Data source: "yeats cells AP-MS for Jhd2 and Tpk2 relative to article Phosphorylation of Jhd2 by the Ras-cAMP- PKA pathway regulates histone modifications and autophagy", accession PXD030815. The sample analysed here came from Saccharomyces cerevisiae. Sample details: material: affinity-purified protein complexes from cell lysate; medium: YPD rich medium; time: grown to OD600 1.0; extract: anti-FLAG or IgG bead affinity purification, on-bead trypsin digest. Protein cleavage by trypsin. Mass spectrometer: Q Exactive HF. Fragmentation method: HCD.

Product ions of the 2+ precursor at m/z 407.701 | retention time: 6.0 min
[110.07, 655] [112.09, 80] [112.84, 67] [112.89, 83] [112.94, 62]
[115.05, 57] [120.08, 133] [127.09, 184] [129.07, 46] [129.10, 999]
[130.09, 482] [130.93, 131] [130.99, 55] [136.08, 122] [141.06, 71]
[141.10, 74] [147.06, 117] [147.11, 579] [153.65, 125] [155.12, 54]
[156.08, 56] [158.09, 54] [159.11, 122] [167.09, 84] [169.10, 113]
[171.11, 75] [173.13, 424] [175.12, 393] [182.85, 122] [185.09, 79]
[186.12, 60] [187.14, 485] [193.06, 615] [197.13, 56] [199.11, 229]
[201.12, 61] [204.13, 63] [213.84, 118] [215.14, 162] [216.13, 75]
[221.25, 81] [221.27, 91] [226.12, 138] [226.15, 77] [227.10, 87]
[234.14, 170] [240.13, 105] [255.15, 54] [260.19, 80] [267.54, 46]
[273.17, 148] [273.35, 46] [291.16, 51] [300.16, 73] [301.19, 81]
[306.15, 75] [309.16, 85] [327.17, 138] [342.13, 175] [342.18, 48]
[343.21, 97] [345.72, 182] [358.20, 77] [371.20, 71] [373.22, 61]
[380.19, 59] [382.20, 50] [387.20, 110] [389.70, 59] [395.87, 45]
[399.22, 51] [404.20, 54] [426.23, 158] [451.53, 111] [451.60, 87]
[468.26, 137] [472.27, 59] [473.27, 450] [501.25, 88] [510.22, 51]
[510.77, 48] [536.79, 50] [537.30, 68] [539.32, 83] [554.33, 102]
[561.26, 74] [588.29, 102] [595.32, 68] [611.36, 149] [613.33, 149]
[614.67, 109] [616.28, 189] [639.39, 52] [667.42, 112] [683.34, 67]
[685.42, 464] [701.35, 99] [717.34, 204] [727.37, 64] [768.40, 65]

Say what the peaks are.
* 129.10 = y1-18
* 147.11 = y1
* 130.09 = y1-17
* 473.27 = y5
* 199.11 = a2
* 717.34 = y7
* 342.13 = b3
* 234.14 = y2
* 588.29 = y6
* 227.10 = b2
* 216.13 = y2-18
* 510.22 = b5

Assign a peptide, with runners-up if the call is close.
PEDPAASK, probability 0.98

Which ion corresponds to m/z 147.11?
That peak, m/z 147.11, is y1: the last residue (K), charge 1+.